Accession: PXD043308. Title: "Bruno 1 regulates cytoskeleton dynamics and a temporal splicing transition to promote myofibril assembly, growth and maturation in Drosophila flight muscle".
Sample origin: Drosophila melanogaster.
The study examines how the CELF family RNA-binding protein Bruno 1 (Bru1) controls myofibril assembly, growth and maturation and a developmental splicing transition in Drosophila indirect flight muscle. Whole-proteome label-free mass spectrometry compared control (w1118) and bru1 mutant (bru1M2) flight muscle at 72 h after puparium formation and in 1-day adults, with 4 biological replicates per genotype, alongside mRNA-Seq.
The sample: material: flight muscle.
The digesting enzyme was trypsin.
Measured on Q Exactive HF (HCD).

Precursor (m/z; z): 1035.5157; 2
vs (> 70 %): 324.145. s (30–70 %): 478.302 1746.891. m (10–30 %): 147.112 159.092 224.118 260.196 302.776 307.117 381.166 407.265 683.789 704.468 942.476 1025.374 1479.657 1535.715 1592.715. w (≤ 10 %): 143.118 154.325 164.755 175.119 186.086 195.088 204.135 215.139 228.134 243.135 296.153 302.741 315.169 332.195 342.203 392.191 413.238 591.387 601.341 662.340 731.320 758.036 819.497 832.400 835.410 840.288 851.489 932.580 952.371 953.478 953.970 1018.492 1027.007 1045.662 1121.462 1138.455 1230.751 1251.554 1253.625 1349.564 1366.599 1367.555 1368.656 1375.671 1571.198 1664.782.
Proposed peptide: WHGNDDDGQLLDLIAFLK (almost certain, 99%)
Molecular formula: C94H140N24O29; Monoisotopic mass: 2069.0218 Da; Mass error: -2.4 ppm; Explained intensity: 67%; Taxon: Drosophila melanogaster; Order taken from the database: N4-D7, G8-Q9
Fragment annotation: b2 (324.145); y16 (1746.891); y4 (478.302); y2 (260.196); b12++ (683.789); y17++ (942.476); imm(W) (159.092); y3 (407.265); y6 (704.468); b13 (1479.657); y1 (147.112); b14 (1592.715); b9 (1025.374); b3 (381.166); y7 (819.497); parent-NH3++ (1027.007); int HG (195.088); y11 (1230.751); b11 (1251.554); b7 (840.288); int IAF (332.195); b10 (1138.455); y8 (932.580); y5 (591.387); int LLD (342.203); y9 (1045.662); b13-H2O++ (731.320); int DLIA (413.238); a2 (296.153); b15++ (832.400); int GQ (186.086)